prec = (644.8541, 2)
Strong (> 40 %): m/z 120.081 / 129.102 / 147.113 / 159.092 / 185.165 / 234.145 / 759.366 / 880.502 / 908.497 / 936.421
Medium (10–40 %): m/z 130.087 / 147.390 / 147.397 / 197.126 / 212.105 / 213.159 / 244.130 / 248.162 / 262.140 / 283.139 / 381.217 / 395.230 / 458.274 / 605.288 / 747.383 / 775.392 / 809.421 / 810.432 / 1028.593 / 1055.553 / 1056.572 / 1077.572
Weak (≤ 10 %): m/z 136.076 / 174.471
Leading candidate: [+42.0106]-VNNRVPSVFSK
ID confidence: probable
Theoretical neutral mass: 1287.6935 Da; Mass error: +0.1 ppm; Intensity explained: 45%; Backbone bonds with an ion: 4 of 10; Precursor neutral mass: 1287.694 Da; Order taken from the database: V1-S7
Annotated peaks: Imm-F at 120.081; y1-H2O at 129.102; y1-NH3 at 130.087; y1 at 147.113; y2 at 234.145; y3 at 381.217; b7 at 809.421; a8 at 880.502; b8 at 908.497; b9 at 1055.553

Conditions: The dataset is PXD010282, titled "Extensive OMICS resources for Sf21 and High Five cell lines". Organisms in this study: Spodoptera frugiperda and Trichoplusia ni. Sample conditions: strain: High Five; material: cells; extract: tryptic peptides, high pH reversed-phase prefractionated; method: MaxQuant Andromeda peak list, HCD FTMS. Digested with trypsin. Charge deconvolution was applied to those fragments whose charge was readable.